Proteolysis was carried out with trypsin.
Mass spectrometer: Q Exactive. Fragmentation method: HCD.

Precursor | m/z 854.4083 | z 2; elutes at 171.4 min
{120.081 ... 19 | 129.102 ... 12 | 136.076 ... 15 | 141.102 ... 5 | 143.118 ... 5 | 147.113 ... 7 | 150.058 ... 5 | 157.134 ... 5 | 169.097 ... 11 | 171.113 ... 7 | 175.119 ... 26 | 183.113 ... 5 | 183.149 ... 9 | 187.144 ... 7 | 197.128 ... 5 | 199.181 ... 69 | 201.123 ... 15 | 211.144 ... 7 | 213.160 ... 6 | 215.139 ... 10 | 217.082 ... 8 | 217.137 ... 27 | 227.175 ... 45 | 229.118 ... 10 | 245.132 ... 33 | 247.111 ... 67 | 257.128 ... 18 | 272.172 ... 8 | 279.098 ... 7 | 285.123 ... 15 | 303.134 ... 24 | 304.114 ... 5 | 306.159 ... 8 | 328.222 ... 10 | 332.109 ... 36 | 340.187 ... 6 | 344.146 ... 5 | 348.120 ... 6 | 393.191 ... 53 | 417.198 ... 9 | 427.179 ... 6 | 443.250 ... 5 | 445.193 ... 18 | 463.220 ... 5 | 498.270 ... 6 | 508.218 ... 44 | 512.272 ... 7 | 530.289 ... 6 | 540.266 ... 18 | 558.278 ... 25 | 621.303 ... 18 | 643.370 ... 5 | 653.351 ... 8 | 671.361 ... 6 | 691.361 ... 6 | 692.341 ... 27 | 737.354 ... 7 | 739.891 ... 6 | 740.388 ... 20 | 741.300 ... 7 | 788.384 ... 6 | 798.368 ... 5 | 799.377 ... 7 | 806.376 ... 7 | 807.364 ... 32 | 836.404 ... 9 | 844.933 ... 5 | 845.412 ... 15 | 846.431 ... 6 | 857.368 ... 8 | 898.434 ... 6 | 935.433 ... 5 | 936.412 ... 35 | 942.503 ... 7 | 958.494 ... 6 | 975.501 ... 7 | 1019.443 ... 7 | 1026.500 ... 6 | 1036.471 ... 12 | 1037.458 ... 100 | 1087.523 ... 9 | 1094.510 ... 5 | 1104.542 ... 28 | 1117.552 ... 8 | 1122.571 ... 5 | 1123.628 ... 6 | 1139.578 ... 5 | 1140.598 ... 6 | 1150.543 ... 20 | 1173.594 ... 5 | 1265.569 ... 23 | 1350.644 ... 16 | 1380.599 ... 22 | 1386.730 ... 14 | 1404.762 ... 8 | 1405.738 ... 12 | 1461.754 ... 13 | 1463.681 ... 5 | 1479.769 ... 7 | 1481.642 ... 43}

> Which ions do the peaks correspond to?
175.119 -> y1 +R, 306.159 -> y2 +M, 393.191 -> y3 +S, 508.218 -> y4 +N(deam), 621.303 -> y5 +L, 692.341 -> y6 +A, 807.364 -> y7 +D, 936.412 -> y8 +E, 1037.458 -> y9 +T, 1150.543 -> y10 +I, 1265.569 -> y11 +D, 1380.599 -> y12 +D, 1481.642 -> y13 +T, 227.175 -> b2 +LL, 328.222 -> b3 +T, 443.250 -> b4 +D, 558.278 -> b5 +D, 671.361 -> b6 +I, 1087.523 -> b10, 1019.443 -> y9-18, 540.266 -> b5-18, 653.351 -> b6-18, 199.181 -> a2, 643.370 -> a6, 845.412 -> parent-18^2, 187.144 -> int. LT-28, 197.128 -> int. LT-18, 201.123 -> int. DI-28, 215.139 -> int. LT, 217.082 -> int. TD, 229.118 -> int. DI, 332.109 -> int. TDD, 344.146 -> int. DDI, 445.193 -> int. LTDD

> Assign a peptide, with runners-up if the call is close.
LLTDDITEDALN(deam)SMR
Chance of being right: 99%

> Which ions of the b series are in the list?
b2, b3, b4, b5, b6 and b10.

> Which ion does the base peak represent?
m/z 1037.458 is y9: the last 9 residues (TEDALNSMR), charge 1+.